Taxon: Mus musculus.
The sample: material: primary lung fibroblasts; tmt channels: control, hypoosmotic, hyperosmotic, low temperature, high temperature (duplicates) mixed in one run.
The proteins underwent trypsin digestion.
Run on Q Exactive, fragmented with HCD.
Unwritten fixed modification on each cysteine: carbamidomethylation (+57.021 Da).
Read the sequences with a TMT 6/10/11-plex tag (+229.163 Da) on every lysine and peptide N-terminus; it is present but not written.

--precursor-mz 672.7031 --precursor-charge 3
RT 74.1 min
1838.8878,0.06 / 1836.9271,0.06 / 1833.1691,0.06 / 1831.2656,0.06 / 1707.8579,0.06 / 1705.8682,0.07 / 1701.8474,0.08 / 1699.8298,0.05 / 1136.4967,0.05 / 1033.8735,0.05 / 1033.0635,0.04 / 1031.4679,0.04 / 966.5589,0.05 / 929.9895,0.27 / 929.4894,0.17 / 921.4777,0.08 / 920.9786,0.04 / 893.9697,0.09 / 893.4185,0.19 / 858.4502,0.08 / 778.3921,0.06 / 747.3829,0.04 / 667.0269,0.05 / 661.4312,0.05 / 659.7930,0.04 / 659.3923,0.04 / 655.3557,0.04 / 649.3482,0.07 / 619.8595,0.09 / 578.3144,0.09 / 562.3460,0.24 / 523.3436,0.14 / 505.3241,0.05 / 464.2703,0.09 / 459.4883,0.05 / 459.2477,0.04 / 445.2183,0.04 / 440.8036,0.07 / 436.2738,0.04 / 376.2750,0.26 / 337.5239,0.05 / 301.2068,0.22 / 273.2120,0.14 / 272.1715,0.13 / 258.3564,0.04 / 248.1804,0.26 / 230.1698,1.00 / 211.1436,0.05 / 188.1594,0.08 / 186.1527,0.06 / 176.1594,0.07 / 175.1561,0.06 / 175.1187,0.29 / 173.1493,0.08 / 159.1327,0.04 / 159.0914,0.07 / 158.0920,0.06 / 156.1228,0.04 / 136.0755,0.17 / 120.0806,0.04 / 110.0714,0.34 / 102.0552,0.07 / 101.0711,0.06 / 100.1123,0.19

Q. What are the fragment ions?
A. 102.0552 imm. E, 120.0806 imm. F, 136.0755 imm. Y, 230.1698 whole tag, 273.2120 a1, 301.2068 b1, 376.2750 y1, 436.2738 a2, 440.8036 y3^2+, 464.2703 b2, 505.3241 y4^2+, 523.3436 y2, 562.3460 y5^2+, 578.3144 b3, 619.8595 y6^2+, 649.3482 b4, 667.0269 p-17^3+, 747.3829 b9^2+, 778.3921 b5, 858.4502 y10^2+, 893.4185 b6, 1136.4967 b8

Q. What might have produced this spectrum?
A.
#1 AYNAEDNEKFK | 0.99

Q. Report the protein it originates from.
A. CXXC motif containing zinc binding protein (Czib, Q8BHG2), residues 85 to 95.

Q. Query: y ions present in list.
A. y1, y2, y3, y4, y5, y6 and y10.

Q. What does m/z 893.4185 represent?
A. Ion b6 is the peak at m/z 893.4185: the first 6 residues (AYNAED), charge 1+.

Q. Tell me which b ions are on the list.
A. b1, b2, b3, b4, b5, b6, b8 and b9.